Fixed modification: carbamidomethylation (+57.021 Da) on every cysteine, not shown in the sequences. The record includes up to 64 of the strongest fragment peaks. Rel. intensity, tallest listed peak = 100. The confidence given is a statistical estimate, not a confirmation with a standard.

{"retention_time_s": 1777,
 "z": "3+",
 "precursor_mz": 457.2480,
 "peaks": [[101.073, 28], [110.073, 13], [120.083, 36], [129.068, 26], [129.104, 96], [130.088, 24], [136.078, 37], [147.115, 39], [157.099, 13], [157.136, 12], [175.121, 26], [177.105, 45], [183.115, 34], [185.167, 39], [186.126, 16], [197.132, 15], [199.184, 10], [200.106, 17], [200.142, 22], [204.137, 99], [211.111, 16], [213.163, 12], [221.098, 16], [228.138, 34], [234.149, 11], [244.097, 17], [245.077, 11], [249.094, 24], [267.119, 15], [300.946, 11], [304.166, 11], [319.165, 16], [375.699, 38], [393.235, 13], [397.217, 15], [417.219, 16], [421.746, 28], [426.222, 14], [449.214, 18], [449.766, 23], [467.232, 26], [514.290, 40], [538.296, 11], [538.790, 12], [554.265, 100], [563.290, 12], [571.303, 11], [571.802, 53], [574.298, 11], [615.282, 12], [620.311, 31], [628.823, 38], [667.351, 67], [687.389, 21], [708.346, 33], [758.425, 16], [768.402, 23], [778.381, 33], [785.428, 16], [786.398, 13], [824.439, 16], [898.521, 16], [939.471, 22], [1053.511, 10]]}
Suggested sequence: LNN[Deamidated]ELNRPVDGK
Estimated probability: 0.99
Chemical formula: C57H96N18O21
Monoisotopic mass: 1368.6997 Da
Cleavages seen: 7 of 11
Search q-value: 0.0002
Neutral mass: 1368.722 Da
Residues the ladder does not order: L5-V9
Fragment assignments:
  129.104 y1-H2O
  130.088 y1-NH3
  147.115 y1
  186.126 y2-H2O
  200.142 a2
  204.137 y2
  211.111 b2-NH3
  228.138 b2
  319.165 y3
  449.766 y8++
  514.290 y9++
  563.290 y10-NH3++
  571.802 y10++
  620.311 y11-NH3++
  628.823 y11++
  898.521 y8

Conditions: Conditions of this sample: material: bacterial cells; medium: meat simulation medium; time: exponential growth phase. The digesting enzyme was trypsin. Mass spectrometer Q Exactive HF-X, fragmentation HCD.